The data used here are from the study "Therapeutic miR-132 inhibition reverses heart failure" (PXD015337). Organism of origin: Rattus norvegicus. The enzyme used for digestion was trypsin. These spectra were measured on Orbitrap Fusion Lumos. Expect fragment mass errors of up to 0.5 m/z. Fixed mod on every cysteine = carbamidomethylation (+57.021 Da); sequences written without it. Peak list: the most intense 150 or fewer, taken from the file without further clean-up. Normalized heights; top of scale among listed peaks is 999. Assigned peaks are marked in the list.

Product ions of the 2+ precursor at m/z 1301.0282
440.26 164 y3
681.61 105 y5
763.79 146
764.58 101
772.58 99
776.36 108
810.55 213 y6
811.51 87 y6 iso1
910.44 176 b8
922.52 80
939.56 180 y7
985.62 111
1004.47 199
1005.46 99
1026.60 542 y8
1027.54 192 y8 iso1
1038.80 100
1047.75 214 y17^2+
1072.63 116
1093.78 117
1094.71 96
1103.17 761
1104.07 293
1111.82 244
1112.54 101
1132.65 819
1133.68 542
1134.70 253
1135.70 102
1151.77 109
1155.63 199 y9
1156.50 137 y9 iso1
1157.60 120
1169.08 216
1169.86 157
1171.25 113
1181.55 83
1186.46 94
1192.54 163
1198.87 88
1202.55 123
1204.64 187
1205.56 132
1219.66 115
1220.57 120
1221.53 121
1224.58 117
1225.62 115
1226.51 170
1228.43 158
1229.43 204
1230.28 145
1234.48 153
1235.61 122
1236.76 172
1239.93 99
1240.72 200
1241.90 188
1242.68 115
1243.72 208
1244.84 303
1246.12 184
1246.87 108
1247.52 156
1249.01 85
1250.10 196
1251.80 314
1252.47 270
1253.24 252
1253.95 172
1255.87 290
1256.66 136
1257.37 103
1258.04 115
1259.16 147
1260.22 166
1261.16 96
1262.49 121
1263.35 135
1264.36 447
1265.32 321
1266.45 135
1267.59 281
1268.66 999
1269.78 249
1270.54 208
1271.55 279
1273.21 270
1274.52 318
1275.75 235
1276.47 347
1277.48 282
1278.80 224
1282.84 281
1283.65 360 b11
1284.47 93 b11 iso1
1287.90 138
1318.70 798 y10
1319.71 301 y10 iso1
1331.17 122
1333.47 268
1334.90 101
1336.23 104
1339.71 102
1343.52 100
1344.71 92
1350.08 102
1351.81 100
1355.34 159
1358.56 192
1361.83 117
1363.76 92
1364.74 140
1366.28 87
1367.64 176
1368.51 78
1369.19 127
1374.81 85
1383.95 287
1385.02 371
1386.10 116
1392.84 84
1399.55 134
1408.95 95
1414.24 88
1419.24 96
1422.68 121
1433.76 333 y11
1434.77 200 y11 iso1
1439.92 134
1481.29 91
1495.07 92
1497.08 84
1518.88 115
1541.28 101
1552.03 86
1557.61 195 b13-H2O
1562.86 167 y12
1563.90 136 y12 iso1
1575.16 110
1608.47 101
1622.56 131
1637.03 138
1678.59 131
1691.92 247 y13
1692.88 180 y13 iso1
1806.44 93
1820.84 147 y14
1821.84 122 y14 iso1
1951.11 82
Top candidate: YTDQSGEEEEDYESEEQIQHR (0.99)
Modifications: none
Chemical formula: C106H153N29O48
Theoretical neutral mass: 2600.0423 Da
Explained intensity: 20%
Observed mass: 2600.042 Da
Residues the ladder does not order: Y1-Q4, S5-E7, Q17-I18, Q19-R21